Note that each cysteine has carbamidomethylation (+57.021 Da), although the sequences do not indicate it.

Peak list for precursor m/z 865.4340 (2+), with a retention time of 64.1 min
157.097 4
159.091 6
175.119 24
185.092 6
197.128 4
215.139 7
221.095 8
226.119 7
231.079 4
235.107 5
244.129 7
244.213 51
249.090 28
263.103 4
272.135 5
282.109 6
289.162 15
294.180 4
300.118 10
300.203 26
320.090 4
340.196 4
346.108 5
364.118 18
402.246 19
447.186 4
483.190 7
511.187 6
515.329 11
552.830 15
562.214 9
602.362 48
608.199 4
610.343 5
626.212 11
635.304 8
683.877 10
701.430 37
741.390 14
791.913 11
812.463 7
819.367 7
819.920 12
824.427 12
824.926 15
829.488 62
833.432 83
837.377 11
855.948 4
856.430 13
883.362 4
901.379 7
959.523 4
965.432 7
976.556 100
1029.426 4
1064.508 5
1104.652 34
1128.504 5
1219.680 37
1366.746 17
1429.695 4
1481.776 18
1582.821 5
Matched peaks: 175.119 y1+ +R, 289.162 y2+ +N, 402.246 y3+ +I, 515.329 y4+ +I, 602.362 y5+ +S, 701.430 y6+ +V, 829.488 y7+ +Q, 976.556 y8+ +F, 1104.652 y9+ +K, 552.830 y9++, 1219.680 y10+ +D, 610.343 y10++, 1366.746 y11+ +F, 683.877 y11++, 1481.776 y12+ +D, 741.390 y12++, 1582.821 y13+ +T, 791.913 y13++, 249.090 b2+ +M[Oxidation]T, 364.118 b3+ +D, 511.187 b4+ +F, 626.212 b5+ +D, 901.379 b7+ +KF, 1029.426 b8+ +Q, 1128.504 b9+ +V, 272.135 y2-NH3+, 812.463 y7-NH3+, 959.523 y8-NH3+, 185.092 b2-CH4SO+, 231.079 b2-H2O+, 300.118 b3-CH4SO+, 346.108 b3-H2O+, 447.186 b4-CH4SO+, 562.214 b5-CH4SO+, 608.199 b5-H2O+, 837.377 b7-CH4SO+, 883.362 b7-H2O+, 965.432 b8-CH4SO+, 1064.508 b9-CH4SO+, 221.095 a2+, 483.190 a4+, 833.432 precursor-CH4SO++, 856.430 precursor-H2O++, 235.107 internal DF-CO, 244.129 internal DK, 263.103 internal DF
Proposed peptide: M[Oxidation]TDFDKFQVSIINR (0.99)
PTMs: oxidation on M1
Molecular formula: C76H120N20O24S
Calculated monoisotopic mass: 1728.8505 Da
Intensity explained: 81%
Bond coverage: 13 of 13
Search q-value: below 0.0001
Neutral mass: 1728.853 Da
Order not shown by the fragments: none

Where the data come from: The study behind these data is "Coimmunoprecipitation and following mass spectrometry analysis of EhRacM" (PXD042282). The sample comes from Entamoeba histolytica HM-1:IMSS. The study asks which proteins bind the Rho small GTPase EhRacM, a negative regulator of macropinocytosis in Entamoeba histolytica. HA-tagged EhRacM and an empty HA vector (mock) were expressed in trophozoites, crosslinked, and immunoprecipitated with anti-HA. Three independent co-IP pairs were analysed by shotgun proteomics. Sample conditions: strain: HM-1:IMSS; material: trophozoites; genotype: empty vector (pEhEx-HA mock); treatment: DSP crosslinking; medium: BIS medium; extract: anti-HA co-immunoprecipitation eluate. Protease: trypsin. Which instrument? Orbitrap Fusion Lumos.